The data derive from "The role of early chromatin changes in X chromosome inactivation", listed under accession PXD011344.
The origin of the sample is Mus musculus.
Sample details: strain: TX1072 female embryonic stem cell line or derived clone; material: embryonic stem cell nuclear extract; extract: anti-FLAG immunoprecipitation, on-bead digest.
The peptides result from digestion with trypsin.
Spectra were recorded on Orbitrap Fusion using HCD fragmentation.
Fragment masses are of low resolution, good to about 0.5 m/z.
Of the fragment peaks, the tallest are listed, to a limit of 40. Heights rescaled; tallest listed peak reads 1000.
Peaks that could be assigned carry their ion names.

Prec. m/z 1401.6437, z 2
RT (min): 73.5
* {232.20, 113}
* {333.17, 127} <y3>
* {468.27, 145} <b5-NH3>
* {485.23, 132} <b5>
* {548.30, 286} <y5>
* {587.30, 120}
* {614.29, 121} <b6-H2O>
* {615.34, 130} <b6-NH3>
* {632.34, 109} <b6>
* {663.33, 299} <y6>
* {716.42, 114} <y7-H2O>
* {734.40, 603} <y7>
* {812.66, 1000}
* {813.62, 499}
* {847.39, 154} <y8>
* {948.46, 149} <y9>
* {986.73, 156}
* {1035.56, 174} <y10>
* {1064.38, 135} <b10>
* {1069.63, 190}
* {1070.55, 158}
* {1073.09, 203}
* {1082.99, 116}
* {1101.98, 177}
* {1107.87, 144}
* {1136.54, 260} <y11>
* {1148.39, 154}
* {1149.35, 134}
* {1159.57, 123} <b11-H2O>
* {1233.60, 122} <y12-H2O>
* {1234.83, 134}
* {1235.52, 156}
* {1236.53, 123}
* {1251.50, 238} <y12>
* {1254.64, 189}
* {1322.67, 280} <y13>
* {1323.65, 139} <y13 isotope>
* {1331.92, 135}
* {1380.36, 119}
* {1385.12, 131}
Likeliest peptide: LGSLNFSTEDLSSEADTSTIADSQDAK
Conf.: 99%
PTMs: none | Calculated monoisotopic mass: 2801.2727 Da | Precursor error: +0.1 ppm | Explained intensity: 48% | Backbone bonds with an ion: 13 of 26 | Protein match: Protein phosphatase Slingshot homolog 1 (Ssh1, Q76I79) | Protein positions: 974-1000 | Organism: Mus musculus | Precursor neutral mass: 2801.273 Da